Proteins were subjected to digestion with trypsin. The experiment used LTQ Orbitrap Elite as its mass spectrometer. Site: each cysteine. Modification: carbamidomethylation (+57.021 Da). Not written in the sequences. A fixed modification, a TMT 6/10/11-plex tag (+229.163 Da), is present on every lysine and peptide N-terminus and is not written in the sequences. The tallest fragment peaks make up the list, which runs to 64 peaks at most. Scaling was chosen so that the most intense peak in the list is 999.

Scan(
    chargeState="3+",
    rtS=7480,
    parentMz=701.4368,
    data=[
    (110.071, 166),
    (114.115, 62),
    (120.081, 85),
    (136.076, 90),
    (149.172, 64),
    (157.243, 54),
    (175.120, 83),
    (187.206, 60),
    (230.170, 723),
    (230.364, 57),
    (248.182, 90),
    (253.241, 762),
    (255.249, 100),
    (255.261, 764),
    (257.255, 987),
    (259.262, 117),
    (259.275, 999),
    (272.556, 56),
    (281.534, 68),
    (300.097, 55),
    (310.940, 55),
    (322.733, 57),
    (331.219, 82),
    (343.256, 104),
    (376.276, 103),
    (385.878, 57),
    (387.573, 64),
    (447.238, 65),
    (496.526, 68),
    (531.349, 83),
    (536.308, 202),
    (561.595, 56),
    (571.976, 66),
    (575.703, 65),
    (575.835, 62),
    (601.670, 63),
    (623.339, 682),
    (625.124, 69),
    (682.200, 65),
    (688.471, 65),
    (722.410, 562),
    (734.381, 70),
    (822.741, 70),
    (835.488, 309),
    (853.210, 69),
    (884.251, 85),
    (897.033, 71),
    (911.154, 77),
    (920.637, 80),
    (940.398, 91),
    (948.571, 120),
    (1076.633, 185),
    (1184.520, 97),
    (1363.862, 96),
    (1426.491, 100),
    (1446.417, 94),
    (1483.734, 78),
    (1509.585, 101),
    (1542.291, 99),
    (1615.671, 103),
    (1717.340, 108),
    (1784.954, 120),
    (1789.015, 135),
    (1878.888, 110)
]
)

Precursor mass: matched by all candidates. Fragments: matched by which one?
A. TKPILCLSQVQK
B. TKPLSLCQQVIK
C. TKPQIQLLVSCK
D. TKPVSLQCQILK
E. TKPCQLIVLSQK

TKPQIQLLVSCK, listed as C.

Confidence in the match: 99%
Ions assigned:
376.28 y1
536.31 y2
623.34 y3
722.41 y4
835.49 y5
948.57 y6
1076.63 y7
331.22 b1
688.47 b2
1363.86 b8-NH3
230.17 cleaved tag